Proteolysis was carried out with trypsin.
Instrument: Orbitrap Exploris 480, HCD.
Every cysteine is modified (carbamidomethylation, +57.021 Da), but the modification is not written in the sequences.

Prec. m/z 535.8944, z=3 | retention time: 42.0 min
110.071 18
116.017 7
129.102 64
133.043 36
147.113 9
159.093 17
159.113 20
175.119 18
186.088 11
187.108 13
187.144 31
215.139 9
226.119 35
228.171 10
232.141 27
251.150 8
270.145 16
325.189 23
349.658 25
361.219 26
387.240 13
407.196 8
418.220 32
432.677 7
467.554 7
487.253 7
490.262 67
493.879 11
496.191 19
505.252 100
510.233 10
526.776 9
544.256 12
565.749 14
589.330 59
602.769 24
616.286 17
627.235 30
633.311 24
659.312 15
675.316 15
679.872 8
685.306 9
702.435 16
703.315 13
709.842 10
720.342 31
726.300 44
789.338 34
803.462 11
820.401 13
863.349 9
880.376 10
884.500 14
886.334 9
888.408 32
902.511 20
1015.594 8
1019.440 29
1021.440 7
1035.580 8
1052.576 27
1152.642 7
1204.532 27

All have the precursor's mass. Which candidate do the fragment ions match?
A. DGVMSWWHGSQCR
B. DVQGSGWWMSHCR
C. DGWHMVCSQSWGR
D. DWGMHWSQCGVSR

C fits best.

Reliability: 99%
What each peak is:
Imm-H	110.071
Imm-C(cam)	133.043
Imm-W	159.093
y1	175.119
y2	232.141
y3	418.220
b4	496.191
y4	505.252
y5-NH3	616.286
b5	627.235
y5	633.311
y6-NH3	703.315
y6	720.342
b6	726.300
y7-NH3	863.349
y7	880.376
b7	886.334
Probably mixed in: VSTLGQMVNMHMEK (3+), giving y1 147.113, b2 187.108, y3 407.196, y4 544.256, y6 789.338, y7 888.408, y8 1019.440, y10 1204.532